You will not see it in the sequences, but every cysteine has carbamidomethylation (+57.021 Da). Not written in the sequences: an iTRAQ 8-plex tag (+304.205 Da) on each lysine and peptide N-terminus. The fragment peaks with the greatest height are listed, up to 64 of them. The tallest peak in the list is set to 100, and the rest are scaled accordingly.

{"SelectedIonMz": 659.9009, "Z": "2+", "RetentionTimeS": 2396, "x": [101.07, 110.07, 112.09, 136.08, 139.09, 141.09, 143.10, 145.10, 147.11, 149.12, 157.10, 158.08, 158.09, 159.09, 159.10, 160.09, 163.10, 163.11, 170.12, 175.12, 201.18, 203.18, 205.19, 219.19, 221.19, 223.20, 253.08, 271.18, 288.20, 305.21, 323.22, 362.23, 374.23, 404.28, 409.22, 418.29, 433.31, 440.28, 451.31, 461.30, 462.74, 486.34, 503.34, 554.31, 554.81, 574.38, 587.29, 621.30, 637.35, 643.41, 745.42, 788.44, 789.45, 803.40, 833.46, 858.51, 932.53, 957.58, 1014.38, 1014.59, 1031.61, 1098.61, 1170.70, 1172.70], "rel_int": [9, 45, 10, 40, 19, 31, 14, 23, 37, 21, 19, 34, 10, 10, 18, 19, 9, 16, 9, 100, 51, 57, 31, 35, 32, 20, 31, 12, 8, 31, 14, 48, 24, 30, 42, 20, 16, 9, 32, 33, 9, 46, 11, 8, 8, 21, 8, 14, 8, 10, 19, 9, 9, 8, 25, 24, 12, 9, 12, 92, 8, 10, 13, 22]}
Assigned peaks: y1 = 175.12, y2 = 288.20, y4 = 486.34, y7 = 745.42, y8 = 858.51, y9 = 957.58, b1 = 362.23, b2 = 461.30, b3 = 574.38, b6 = 833.46, b7 = 932.53, b8 = 1031.61, y1-NH3 = 158.09, y2-NH3 = 271.18, a2 = 433.31, immonium R-NH3 = 112.09
Assignment: GVLGSDVVLR (0.99)
Molecular formula: C51[13C]7H103N16[15N]O17
Precursor error: -3.8 ppm
Share of listed intensity explained: 27%
Cleavages seen: 7 of 9
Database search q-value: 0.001
Protein: MAM and LDL-receptor class A domain-containing protein 1 (C7M84_003985, A0A3R7P772)
Precursor neutral mass: 1317.787 Da

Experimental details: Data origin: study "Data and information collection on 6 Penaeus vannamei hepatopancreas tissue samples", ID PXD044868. The sample was prepared from Penaeus vannamei. Experimental condition: material: hepatopancreas; treatment: white spot syndrome virus infection; time: 12 h post infection. enzyme=trypsin. Tandem mass spectra were obtained on Q Exactive HF.